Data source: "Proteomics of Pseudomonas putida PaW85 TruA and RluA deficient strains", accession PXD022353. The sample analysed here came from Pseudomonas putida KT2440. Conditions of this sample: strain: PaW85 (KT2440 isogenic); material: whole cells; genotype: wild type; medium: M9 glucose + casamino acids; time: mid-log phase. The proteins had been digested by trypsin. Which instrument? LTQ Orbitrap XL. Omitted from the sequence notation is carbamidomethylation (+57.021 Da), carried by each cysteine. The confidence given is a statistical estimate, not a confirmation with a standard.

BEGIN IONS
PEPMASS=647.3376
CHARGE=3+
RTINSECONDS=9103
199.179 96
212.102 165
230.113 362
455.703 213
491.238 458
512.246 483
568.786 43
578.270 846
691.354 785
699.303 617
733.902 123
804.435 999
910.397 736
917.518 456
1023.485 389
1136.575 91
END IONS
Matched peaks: 491.238 [y4] | 578.270 [y5] | 691.354 [y6] | 804.435 [y7] | 917.518 [y8] | 699.303 [b6] | 910.397 [b8] | 455.703 [b8++] | 1023.485 [b9] | 512.246 [b9++] | 1136.575 [b10] | 568.786 [b10++] | 212.102 [PN internal]
Assignment: TRDPNDPNIILLSGMQR - 90%
PTMs: none | Monoisotopic mass: 1938.9945 Da | Matched intensity: 92% | Protein: Outer membrane ferric siderophore receptor (PP_0267, Q88R67) | Location: 533-549 | Species: Pseudomonas putida | Residues whose order the peaks leave open: T1-D6, P7-N8, G14-R17